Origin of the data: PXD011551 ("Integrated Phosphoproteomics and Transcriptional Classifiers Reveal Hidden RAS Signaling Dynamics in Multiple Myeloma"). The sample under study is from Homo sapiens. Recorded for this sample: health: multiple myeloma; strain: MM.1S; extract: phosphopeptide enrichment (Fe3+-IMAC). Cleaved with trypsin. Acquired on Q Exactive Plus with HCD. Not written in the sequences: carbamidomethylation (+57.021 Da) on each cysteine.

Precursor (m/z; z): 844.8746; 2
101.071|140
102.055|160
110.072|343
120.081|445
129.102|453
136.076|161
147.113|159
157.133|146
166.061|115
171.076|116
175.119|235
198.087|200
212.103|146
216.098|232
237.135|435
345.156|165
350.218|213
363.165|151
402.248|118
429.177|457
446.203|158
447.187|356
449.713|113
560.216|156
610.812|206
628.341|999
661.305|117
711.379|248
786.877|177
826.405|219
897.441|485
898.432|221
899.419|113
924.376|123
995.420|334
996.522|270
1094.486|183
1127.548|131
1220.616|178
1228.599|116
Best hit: QSFTMVADT[Phospho]PENLR
Estimated probability: 99%
Formula: C68H110N19O27PS | Matched intensity: 55% | Bonds covered: 8 of 13 | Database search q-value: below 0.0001 | Protein: LIM and SH3 domain protein 1 (LASP1, Q14847) | Observed mass: 1687.735 Da
What each peak is: 101.071 a1 | 102.055 E immonium | 120.081 F immonium | 175.119 y1 | 198.087 b2-H2O | 216.098 b2 | 345.156 b3-H2O | 363.165 b3 | 402.248 y3 | 446.203 b4-H2O | 447.187 b4-NH3 | 628.341 y5 | 711.379 y6-H3PO4 | 826.405 y7-H3PO4 | 897.441 y8-H3PO4 | 924.376 y7 | 995.420 y8 | 1094.486 y9 | 1127.548 y10-H3PO4 | 1228.599 y11-H3PO4